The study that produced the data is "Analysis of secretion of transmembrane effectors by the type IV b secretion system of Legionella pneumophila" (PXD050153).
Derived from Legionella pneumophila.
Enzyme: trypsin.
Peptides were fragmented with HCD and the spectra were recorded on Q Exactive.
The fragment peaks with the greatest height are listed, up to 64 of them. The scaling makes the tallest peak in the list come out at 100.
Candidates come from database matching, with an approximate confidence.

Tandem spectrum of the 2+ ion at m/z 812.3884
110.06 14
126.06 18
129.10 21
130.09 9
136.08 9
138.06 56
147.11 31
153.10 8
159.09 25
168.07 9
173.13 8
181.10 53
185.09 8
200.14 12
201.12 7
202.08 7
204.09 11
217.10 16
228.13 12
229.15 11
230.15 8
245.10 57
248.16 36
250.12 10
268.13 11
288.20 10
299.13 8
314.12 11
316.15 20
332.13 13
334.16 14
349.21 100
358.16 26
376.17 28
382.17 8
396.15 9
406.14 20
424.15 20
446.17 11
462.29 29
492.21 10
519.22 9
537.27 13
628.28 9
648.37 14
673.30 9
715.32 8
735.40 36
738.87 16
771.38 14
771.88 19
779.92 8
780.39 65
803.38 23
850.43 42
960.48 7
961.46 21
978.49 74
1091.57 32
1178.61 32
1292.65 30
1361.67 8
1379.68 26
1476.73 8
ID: M[Oxidation]PSNSIQDSWITTK
How sure: high, 99%
Also possible: none close
Calculated monoisotopic mass: 1622.7610 Da | Cleavages seen: 13 of 13 | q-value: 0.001 | Precursor neutral mass: 1622.762 Da
Annotation: 129.10 -> y1-18; 130.09 -> y1-17; 147.11 -> y1; 159.09 -> W immonium; 173.13 -> int. SI-28; 181.10 -> b2-64; 185.09 -> int. PS; 201.12 -> int. SI; 202.08 -> int. SN; 217.10 -> a2; 230.15 -> y2-18; 245.10 -> b2; 248.16 -> y2; 268.13 -> b3-64; 299.13 -> int. PSN; 314.12 -> b3-18; 332.13 -> b3; 349.21 -> y3; 382.17 -> b4-64; 446.17 -> b4; 462.29 -> y4; 628.28 -> b6-18; 648.37 -> y5; 735.40 -> y6; 738.87 -> y13^2+; 780.39 -> parent-64^2+; 803.38 -> parent-18^2+; 850.43 -> y7; 960.48 -> y8-18; 961.46 -> y8-17; 978.49 -> y8; 1091.57 -> y9; 1178.61 -> y10; 1292.65 -> y11; 1361.67 -> y12-18; 1379.68 -> y12; 1476.73 -> y13